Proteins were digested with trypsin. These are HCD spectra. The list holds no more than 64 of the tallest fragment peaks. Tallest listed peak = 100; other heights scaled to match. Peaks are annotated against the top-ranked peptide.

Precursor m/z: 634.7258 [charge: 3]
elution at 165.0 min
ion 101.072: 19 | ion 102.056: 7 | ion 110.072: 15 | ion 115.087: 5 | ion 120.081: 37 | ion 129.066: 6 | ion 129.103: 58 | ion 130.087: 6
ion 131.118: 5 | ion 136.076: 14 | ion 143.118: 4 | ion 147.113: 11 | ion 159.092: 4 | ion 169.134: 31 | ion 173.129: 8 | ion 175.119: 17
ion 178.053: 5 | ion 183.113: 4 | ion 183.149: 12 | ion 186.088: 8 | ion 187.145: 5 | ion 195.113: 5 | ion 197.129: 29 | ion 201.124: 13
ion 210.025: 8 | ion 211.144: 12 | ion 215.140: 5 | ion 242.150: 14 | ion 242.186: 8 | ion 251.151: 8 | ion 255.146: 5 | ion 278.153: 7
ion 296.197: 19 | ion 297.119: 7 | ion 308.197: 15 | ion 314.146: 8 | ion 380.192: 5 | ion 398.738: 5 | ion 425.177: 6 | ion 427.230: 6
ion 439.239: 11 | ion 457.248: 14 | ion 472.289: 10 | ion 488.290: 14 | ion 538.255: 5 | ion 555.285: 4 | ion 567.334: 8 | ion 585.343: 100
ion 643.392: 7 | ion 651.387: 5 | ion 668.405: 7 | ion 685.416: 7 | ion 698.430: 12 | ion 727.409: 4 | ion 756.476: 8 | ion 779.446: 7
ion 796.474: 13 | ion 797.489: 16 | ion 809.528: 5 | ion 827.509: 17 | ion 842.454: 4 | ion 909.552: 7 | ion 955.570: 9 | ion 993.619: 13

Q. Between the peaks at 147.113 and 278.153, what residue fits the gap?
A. The gap comes to 131.040. The residue that fits is methionine (M), residue mass 131.040.

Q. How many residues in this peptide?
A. It contains 17 residues.

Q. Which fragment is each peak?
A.
585.343 y(5)
129.103 y(1)-H2O
169.134 b(3)-H2O^2
296.197 internal-PVV
101.072 imm(Q)
797.489 y(7)
308.197 internal-LPP
488.290 y(4)
796.474 b(7)
993.619 y(9)
698.430 y(6)
147.113 y(1)
439.239 internal-PPIM
314.146 internal-QGQ
242.186 b(2)
756.476 b(14)^2
779.446 b(7)-NH3
278.153 y(2)
668.405 b(6)
909.552 b(8)
130.087 y(1)-NH3
427.230 internal-LQGQ
651.387 b(6)-NH3
398.738 b(7)^2

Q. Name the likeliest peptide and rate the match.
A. LKLQGQQLPVVLPPIMK
Confidence in the match: high, 99%

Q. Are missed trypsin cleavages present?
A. No cut occurred after K2, so the count is 1.